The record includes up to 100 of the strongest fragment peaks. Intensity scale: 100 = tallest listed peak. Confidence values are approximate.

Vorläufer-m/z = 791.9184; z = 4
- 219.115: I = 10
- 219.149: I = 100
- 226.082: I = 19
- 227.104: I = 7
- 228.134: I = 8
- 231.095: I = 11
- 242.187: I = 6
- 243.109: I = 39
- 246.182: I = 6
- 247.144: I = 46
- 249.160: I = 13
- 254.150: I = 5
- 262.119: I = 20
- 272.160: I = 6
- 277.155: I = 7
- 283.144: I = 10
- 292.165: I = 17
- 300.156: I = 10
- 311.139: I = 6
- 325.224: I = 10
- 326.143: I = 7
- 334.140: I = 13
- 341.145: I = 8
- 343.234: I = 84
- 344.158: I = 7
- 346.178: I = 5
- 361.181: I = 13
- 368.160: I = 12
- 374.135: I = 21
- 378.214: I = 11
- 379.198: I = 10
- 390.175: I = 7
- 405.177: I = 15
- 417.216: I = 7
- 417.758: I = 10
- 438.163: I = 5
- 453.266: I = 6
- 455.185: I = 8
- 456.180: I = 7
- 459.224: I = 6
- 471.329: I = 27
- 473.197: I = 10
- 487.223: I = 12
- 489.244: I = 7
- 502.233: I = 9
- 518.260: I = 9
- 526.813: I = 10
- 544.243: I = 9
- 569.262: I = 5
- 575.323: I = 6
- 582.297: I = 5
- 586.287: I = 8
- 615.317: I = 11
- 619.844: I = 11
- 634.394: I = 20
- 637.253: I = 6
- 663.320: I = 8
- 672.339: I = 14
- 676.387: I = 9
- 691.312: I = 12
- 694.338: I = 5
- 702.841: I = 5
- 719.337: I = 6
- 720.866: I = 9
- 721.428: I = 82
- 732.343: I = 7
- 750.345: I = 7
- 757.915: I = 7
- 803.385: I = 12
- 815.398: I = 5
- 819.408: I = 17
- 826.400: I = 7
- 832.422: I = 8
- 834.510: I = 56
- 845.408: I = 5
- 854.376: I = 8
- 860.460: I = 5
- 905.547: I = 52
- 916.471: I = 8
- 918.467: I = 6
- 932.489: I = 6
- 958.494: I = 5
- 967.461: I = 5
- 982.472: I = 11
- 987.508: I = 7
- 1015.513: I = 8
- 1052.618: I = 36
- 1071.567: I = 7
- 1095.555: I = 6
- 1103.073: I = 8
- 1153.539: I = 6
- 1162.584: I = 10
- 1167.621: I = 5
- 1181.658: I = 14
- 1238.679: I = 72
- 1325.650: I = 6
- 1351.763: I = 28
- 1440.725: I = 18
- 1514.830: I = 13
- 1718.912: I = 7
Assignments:
246.182,y2 +VK
343.234,y3 +P
471.329,y4 +K
634.394,y5 +Y
721.428,y6 +S
834.510,y7 +I
417.758,y7²⁺
905.547,y8 +A
1052.618,y9 +F
526.813,y9²⁺
1181.658,y10 +E
1238.679,y11 +G
619.844,y11²⁺
1351.763,y12 +L
676.387,y12²⁺
1514.830,y13 +Y
757.915,y13²⁺
1718.912,y15 +GF
1103.073,y19²⁺
247.144,b2 +VF
489.244,b4 +NQ
719.337,b6 +TE
832.422,b7 +I
325.224,y3-H2O
344.158,b3-NH3
815.398,b7-NH3
219.149,a2
219.115,internal-FA
227.104,internal-PE
242.187,internal-IK
243.109,internal-NQ
249.160,internal-YL-CO
254.150,internal-AIS-H2O
262.119,internal-FN
272.160,internal-AIS
277.155,internal-YL
283.144,internal-FY-CO
292.165,internal-YK
300.156,internal-LGE
311.139,internal-FY
334.140,internal-GEF
368.160,internal-GFY
374.135,internal-PEM[+15.9949]
379.198,internal-SYK
390.175,internal-FNQ
405.177,internal-GEFA
473.197,internal-NQTE
487.223,internal-PEM[+15.9949]I
502.233,internal-KPEM[+15.9949]
544.243,internal-PEM[+15.9949]IG
691.312,internal-PEM[+15.9949]IGF
Candidates:
1. VFNQTEIKPEM[+15.9949]IGFYLGEFAISYKPVK: almost certain
Explained intensity: 72% | Bond coverage: 18 of 26 | Protein: Small ribosomal subunit protein uS19 (rps-15, Q9XVP0) | Measured neutral mass: 3163.644 Da

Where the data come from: Organisms in this study: Caenorhabditis elegans and Homo sapiens. Digest: trypsin. Fragmentation by HCD; spectra measured on Q Exactive HF.